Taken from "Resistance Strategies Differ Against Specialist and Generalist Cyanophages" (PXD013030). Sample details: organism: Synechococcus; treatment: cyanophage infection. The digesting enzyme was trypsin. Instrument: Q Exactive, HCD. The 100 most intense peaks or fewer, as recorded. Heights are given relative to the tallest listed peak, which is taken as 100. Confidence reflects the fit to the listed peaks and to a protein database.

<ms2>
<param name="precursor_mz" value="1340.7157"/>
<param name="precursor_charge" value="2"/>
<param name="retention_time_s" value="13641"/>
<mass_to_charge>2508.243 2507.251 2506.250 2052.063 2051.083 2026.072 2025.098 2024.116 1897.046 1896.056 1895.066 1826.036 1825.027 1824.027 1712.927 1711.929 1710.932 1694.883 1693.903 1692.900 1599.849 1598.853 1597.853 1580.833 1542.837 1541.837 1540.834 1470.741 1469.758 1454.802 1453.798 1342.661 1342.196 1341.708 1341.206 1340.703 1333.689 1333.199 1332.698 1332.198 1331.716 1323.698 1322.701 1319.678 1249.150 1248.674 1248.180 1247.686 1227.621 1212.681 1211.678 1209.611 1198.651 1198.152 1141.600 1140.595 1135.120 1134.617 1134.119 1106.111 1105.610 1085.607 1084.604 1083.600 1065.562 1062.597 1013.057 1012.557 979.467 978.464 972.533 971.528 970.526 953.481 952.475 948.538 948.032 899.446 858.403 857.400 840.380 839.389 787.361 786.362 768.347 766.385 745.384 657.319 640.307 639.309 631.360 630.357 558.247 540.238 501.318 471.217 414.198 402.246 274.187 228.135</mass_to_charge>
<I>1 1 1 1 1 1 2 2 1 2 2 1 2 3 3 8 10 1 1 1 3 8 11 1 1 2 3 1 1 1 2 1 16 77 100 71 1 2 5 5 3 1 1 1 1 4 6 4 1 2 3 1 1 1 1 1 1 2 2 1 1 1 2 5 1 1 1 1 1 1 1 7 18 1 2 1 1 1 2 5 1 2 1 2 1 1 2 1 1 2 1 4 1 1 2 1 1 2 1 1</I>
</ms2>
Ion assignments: int. VQ = 228.135 | y2 = 274.187 | y3 = 402.246 | b4 = 414.198 | b5 = 471.217 | y4 = 501.318 | b6-H2O = 540.238 | b6 = 558.247 | y5 = 630.357 | y5 isotope = 631.360 | b7-H2O = 639.309 | b7-H2O isotope = 640.307 | b7 = 657.319 | y6 = 745.384 | b8-H2O = 768.347 | b8 = 786.362 | b8 isotope = 787.361 | b9-H2O = 839.389 | b9-NH3 = 840.380 | b9 = 857.400 | b9 isotope = 858.403 | y17++ = 948.032 | y17++ isotope = 948.538 | b10-H2O = 952.475 | b10-H2O isotope = 953.481 | y8 = 970.526 | y8 isotope = 971.528 | y8 2nd isotope = 972.533 | y18++ = 1012.557 | y18++ isotope = 1013.057 | b11-H2O = 1065.562 | y9 = 1083.600 | y9 isotope = 1084.604 | y9 2nd isotope = 1085.607 | y20++ = 1105.610 | y20++ isotope = 1106.111 | y21++ = 1134.119 | y21++ isotope = 1134.617 | y21++ 2nd isotope = 1135.120 | b12 = 1140.595 | b12 isotope = 1141.600 | y22++ = 1198.152 | y22++ isotope = 1198.651 | b13-H2O = 1209.611 | y10 = 1211.678 | y10 isotope = 1212.681 | b13 = 1227.621 | y23++ = 1247.686 | y23++ isotope = 1248.180 | y23++ 2nd isotope = 1248.674 | b14-H2O = 1322.701 | b14-H2O isotope = 1323.698 | prec-H2O++ = 1331.716 | prec-NH3++ = 1332.198 | prec-NH3++ isotope = 1332.698 | prec-NH3++ 2nd isotope = 1333.199 | y12 = 1453.798 | y12 isotope = 1454.802 | b15 = 1469.758 | y13 = 1540.834 | y13 isotope = 1541.837 | y13 2nd isotope = 1542.837 | y14-NH3 = 1580.833 | y14 = 1597.853 | y14 isotope = 1598.853 | y14 2nd isotope = 1599.849 | b17-H2O = 1692.900 | y15-NH3 = 1693.903 | y15 = 1710.932 | y15 isotope = 1711.929 | y15 2nd isotope = 1712.927 | y16 = 1824.027 | y16 isotope = 1825.027 | y16 2nd isotope = 1826.036 | y17 = 1895.066 | y17 isotope = 1896.056 | y17 2nd isotope = 1897.046 | y18 = 2024.116 | b20 = 2051.083
Best hit: ADVQGSVEAILGSLEQLPKDEVQVR, probability 99%
Precursor mass error: +3.3 ppm; Intensity explained: 40%; Bond coverage: 20 of 24; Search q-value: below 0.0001; Precursor neutral mass: 2679.417 Da